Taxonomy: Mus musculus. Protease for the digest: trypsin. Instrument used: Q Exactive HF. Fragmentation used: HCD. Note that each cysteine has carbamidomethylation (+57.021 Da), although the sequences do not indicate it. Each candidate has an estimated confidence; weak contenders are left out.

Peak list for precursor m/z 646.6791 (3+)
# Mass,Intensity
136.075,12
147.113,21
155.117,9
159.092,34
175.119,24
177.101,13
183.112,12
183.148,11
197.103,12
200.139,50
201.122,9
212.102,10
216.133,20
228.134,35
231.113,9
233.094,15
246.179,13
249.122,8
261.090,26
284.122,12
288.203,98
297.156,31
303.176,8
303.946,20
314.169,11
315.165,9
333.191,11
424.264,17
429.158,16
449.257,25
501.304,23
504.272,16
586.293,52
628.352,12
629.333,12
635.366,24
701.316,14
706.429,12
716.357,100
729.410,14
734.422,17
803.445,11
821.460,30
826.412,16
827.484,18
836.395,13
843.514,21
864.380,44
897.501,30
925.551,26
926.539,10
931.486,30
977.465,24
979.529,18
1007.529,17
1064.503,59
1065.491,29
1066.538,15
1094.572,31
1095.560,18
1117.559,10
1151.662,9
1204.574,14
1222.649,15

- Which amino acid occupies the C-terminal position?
  R = arginine.

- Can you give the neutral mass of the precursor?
  By the relation M = (m/z − 1.00728) × 3, M is 1937.015 Da.

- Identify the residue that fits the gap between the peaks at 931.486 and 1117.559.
  For a gap of 186.073, the match is tryptophan (W), with residue mass 186.079.

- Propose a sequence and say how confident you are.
  GRPIPNVSWSKPDTDLR
Confidence: secure

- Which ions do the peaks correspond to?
  - 159.092: imm(W)
- 175.119: y1
- 197.103: b2-NH3
- 288.203: y2
- 424.264: b4
- 429.158: PDTD internal
- 504.272: y4
- 635.366: b6
- 706.429: a7
- 716.357: y6
- 734.422: b7
- 803.445: b8-H2O
- 821.460: b8
- 931.486: y8
- 1007.529: b9
- 1094.572: b10
- 1117.559: y9
- 1204.574: y10
- 1222.649: b11